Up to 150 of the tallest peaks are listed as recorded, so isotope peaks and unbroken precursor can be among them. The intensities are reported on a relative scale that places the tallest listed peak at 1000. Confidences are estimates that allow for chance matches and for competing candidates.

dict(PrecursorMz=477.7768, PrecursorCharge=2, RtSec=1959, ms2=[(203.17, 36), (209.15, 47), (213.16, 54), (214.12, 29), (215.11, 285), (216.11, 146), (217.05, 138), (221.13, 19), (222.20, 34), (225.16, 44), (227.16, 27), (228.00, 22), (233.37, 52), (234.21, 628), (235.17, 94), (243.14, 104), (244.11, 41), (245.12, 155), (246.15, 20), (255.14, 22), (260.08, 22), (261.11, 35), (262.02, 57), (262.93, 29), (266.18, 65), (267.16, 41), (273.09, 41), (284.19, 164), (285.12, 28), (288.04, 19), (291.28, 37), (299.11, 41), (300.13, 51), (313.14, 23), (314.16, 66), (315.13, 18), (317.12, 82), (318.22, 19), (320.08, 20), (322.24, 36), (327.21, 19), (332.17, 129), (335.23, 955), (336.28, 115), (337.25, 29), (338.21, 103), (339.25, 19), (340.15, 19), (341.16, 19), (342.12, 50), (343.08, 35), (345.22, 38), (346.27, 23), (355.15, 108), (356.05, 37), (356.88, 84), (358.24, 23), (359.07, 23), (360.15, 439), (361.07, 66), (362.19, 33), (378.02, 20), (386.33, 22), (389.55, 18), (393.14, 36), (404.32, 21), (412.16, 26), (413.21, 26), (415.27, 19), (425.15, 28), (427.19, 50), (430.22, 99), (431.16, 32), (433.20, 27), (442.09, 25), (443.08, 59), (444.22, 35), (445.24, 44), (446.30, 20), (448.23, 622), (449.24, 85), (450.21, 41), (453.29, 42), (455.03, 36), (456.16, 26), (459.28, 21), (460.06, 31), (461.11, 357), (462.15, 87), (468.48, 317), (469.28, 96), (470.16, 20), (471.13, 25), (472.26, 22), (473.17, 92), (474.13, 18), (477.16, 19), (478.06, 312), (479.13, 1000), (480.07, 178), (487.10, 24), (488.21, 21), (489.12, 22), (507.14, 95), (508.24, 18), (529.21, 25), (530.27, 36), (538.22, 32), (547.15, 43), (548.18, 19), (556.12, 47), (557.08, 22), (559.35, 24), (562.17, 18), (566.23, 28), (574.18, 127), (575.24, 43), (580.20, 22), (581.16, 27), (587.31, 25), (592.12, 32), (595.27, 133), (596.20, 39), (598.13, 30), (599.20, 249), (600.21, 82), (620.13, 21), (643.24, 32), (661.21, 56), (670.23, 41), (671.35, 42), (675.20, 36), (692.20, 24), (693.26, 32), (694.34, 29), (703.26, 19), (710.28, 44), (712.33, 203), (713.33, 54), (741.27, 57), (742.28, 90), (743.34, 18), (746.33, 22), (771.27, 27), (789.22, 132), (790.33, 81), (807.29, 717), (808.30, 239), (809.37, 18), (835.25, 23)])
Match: ELLMLAHK
Confidence in the match: secure
Could also be: n/a
Modifications: none
Elemental formula: C43H75N11O11S
Calculated monoisotopic mass: 953.5368 Da
Cleavages seen: 4 of 7
Order not fixed by the main ion series: E1-L2, M4-L5, H7-K8
Identified fragments:
m/z 215.11: a_2
m/z 599.20: y_5
m/z 712.33: y_6
m/z 284.19: y_2
m/z 355.15: y_3
m/z 243.14: b_2
m/z 338.21: b_3-H2O or y_3-NH3
m/z 356.88: y_6++
m/z 713.33: y_6 isotope
m/z 671.35: b_6

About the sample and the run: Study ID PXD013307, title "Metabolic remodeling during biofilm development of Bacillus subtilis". The sample derives from Bacillus subtilis subsp. subtilis NCIB 3610 = ATCC 6051 = DSM 10. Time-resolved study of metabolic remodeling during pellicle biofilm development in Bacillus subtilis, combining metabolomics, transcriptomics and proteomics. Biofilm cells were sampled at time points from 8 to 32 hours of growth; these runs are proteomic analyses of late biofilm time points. Digested with trypsin. The fragments were produced by HCD. Fragment masses are of low resolution, good to about 0.5 m/z.